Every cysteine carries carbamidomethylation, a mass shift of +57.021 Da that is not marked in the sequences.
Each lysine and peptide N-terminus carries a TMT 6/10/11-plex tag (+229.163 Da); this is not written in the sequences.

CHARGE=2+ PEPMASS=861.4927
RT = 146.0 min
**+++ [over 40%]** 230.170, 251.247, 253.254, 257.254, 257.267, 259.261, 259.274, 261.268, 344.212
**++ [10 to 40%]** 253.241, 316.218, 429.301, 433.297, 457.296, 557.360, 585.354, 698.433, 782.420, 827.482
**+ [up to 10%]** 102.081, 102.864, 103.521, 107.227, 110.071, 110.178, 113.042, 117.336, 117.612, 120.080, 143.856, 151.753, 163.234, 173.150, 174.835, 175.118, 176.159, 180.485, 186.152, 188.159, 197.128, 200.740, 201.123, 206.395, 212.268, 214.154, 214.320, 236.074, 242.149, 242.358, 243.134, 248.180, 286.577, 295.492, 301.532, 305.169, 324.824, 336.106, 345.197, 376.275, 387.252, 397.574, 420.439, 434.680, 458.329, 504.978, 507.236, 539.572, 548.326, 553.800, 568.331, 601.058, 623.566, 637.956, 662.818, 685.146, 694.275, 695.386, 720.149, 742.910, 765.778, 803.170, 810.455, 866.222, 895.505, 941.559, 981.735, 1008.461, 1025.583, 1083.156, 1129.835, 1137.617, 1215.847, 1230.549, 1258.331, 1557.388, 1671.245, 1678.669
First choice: NIQLEISFDGK - 99%
Mods: only the fixed ones
Chemical formula: C72[13C]8H130N16[15N]2O23
Monoisotopic mass: 1720.9765 Da
Intensity explained: 32%
Bond coverage: 10 of 10
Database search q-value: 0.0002
Source protein: VWFD domain-containing protein (MGAL_10B092382A, A0A8B6HNF8)
Residues: 1260-1270
Taxon: Mytilus galloprovincialis
Measured neutral mass: 1720.971 Da
Order taken from the database: none
Peak assignments: 120.080 -> immonium F | 230.170 -> intact tag | 316.218 -> a1+ | 344.212 -> b1+ | 376.275 -> y1+ | 429.301 -> a2+ | 433.297 -> y2+ | 457.296 -> b2+ | 548.326 -> y3+ | 557.360 -> a3+ | 568.331 -> b3-NH3+ | 585.354 -> b3+ | 695.386 -> y4+ | 698.433 -> b4+ | 782.420 -> y5+ | 810.455 -> b5-NH3+ | 827.482 -> b5+ | 895.505 -> y6+ | 1137.617 -> y8+

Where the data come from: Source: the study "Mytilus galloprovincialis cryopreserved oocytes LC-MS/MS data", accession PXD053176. The sample was sourced from Mytilus galloprovincialis. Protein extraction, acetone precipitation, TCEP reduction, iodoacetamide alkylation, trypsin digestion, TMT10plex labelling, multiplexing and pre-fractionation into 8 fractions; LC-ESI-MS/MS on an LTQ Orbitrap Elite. Sample conditions: material: oocytes; multiplexed conditions: seawater control, DMSO 1.5 M, ethylene glycol 1.5 M, each cryoprotectant with flash freezing or monitored slow freezing; fraction: 5. The peptides come from proteins digested with trypsin. Mass spectrometer: LTQ Orbitrap Elite.